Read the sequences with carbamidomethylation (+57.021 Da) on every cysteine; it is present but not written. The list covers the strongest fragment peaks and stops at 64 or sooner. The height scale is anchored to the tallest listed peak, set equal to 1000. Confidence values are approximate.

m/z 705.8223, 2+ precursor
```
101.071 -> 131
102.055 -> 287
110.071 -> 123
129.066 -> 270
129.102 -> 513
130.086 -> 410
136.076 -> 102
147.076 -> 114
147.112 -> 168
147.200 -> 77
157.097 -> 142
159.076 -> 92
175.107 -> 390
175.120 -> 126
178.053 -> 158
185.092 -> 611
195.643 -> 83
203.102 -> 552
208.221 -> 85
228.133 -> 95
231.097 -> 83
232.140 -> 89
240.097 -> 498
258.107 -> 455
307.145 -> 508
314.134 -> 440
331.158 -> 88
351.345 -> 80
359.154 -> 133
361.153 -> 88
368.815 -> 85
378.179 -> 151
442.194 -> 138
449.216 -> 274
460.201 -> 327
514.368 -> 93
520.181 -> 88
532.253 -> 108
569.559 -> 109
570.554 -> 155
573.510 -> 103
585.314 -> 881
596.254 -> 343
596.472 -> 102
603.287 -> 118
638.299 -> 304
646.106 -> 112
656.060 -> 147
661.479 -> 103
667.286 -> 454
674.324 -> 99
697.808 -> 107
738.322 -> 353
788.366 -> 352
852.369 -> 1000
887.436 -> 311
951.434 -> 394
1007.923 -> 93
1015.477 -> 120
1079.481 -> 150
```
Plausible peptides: {"TTEQVNAAM[Oxidation]AACK": "low", "TTEQVNASMAACK": "very low"}
The fragments do not clearly separate these candidates.
Assigned peaks under the best match: 101.071 imm Q, 102.055 imm E, 129.102 y1-H2O, 130.086 y1-NH3, 147.112 y1, 175.107 a2, 185.092 b2-H2O, 203.102 b2, 228.133 int(QV), 231.097 int(TE), 240.097 int(EQ-H2O), 258.107 int(EQ), 307.145 y2, 314.134 b3-H2O, 359.154 int(TEQ), 361.153 y3-NH3, 378.179 y3, 442.194 b4-H2O, 449.216 y4, 460.201 b4, 532.253 y5-CH4SO, 596.254 y5, 603.287 y6-CH4SO, 667.286 y6, 674.324 y7-CH4SO, 738.322 y7, 788.366 y8-CH4SO, 852.369 y8, 887.436 y9-CH4SO, 951.434 y9, 1079.481 y10

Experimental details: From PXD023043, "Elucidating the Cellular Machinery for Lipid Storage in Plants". Species: Nicotiana benthamiana. Leaf lysate GFP-Trap affinity capture, SDS elution, stacking-gel concentration, reduction/alkylation, in-gel trypsin digestion; nanoLC (EASY-nLC 1000, PepMap C18) MS/MS on Q Exactive. Sample details: material: leaf GFP affinity capture eluate; extract: GFP-Trap pull-down, in-gel trypsin digest. The sample was digested using trypsin. The mass spectrometer was Q Exactive.